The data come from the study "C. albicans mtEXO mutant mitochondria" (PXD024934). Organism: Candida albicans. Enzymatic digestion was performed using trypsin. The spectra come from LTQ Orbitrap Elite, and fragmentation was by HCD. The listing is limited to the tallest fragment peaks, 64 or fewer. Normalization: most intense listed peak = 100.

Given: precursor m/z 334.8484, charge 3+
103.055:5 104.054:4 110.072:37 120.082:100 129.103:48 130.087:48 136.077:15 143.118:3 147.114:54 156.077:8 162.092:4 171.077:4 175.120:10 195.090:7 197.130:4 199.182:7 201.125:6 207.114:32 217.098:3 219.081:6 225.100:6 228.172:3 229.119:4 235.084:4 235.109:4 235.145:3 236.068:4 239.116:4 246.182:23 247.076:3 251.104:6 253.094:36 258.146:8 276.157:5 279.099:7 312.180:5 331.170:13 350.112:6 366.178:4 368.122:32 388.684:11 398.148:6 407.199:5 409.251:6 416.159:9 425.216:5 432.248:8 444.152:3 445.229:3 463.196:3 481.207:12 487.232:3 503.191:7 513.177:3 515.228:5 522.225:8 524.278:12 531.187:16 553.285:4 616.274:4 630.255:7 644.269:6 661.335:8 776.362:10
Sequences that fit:
#1 IIDHDYVK, almost certain, 99%
Chemical formula: C46H71N11O14 | Theoretical neutral mass: 1001.5182 Da | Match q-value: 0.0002 | Protein match: Phospholipid/glycerol acyltransferase domain-containing protein (CAALFM_C209070CA, A0A1D8PIC6) | Protein's organism: Candida albicans | Measured neutral mass: 1001.523 Da
Fragment assignments:
y1: 147.114
y2: 246.182
y3: 409.251
y4: 524.278
y5: 661.335
y5^2: 331.170
y6: 776.362
y6^2: 388.684
y7^2: 445.229
y1-H2O: 129.103
y1-NH3: 130.087
y2-H2O: 228.172
a2: 199.182
int. IDH: 366.178
int. DHD: 368.122
int. HDY: 416.159
int. IDHD: 481.207
int. HDYV: 515.228
int. DHDY: 531.187
Imm-H: 110.072
Imm-Y: 136.077